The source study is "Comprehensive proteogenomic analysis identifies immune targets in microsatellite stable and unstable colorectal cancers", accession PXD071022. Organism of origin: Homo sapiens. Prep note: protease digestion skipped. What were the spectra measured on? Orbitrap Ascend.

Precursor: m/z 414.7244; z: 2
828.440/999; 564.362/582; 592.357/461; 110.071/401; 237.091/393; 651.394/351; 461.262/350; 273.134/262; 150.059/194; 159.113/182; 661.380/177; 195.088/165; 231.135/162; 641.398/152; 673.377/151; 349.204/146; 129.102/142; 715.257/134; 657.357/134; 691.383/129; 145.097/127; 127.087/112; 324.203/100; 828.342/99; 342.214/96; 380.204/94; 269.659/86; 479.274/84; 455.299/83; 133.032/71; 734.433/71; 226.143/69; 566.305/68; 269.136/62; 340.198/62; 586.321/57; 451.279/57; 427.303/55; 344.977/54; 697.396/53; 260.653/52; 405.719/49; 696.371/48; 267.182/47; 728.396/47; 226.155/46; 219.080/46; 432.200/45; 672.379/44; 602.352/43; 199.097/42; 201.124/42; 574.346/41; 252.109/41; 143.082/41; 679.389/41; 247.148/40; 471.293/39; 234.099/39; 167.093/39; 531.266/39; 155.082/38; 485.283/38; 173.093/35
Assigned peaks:
| m/z | ion |
|---|---|
| 150.059 | y1 +M |
| 237.091 | y2 +S |
| 691.383 | y7 |
| 195.088 | b2 +HG |
| 252.109 | b3 +G |
| 380.204 | b4 +K |
| 479.274 | b5 +V |
| 592.357 | b6 +L |
| 679.389 | b7 +S |
| 340.198 | b7++ |
| 219.080 | y2-H2O |
| 673.377 | y7-H2O |
| 234.099 | b3-H2O |
| 461.262 | b5-H2O |
| 231.135 | b5-H2O++ |
| 574.346 | b6-H2O |
| 661.380 | b7-H2O |
| 167.093 | a2 |
| 451.279 | a5 |
| 564.362 | a6 |
| 651.394 | a7 |
| 405.719 | prec-H2O++ |
| 828.440 | prec |
| 342.214 | GGKV internal |
| 110.071 | imm H |
Proposed peptides:
  HGGKVLSM 0.99
Mods: none | Elemental formula: C35H61N11O10S | Cleavages seen: 7 of 7 | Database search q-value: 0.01 | Species: Homo sapiens | Observed mass: 827.434 Da